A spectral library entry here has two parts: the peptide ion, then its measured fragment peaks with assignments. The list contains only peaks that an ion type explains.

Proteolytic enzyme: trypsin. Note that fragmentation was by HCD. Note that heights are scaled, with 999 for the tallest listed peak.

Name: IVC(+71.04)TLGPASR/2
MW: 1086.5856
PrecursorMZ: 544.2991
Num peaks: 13
86.097 999 L/I immonium
112.087 45 R-17 immonium
158.092 44 y1-17
175.119 208 y1
185.164 214 a2
213.159 52 b2
226.118 42 int GPA
430.238 33 y4
470.233 21 y5-17
487.261 79 y5
600.347 44 y6
701.394 58 y7
875.438 88 y8
Probability correct: 90%

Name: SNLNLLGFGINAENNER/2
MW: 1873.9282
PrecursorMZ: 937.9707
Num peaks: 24
158.092 151 y1-17
171.112 133 int LG
175.119 810 y1
185.055 155 b2-17
186.087 114 int NA
200.140 283 int NL-28
202.082 999 b2
228.134 617 int NL
297.155 151 b3-18
304.161 112 y2
315.166 338 b3
341.219 199 int LNL
412.184 158 b4-17
429.210 141 b4
515.222 107 y4-17
525.270 121 b5-17
532.245 255 y4
542.294 147 b5
732.330 103 y6
846.366 205 y7
1016.475 317 y9
1163.542 172 y10
1220.563 910 y11
1333.654 392 y12
Probability correct: 99%